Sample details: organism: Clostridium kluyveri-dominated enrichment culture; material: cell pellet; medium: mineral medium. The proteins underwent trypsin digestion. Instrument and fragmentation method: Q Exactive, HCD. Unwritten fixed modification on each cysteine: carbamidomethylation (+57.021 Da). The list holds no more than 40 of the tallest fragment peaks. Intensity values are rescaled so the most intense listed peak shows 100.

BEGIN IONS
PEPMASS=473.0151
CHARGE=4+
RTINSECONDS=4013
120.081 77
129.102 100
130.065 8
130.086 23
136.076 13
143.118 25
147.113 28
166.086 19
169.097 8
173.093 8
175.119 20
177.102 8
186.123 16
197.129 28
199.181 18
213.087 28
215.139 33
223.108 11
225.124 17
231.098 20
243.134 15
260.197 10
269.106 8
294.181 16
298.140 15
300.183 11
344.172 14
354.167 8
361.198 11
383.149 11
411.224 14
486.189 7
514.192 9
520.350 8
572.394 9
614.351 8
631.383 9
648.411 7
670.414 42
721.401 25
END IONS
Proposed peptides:
1. VGIKDTFGESGKPAELLK | 0.60
2. something else | 0.40
Neutral mass: 1888.031 Da
Peak labels: y1 147.113, y2 260.197, y6 670.414, b6 614.351, y1-NH3 130.086, a2 129.102, int PAE 298.140, int PAEL 411.224, imm F 120.081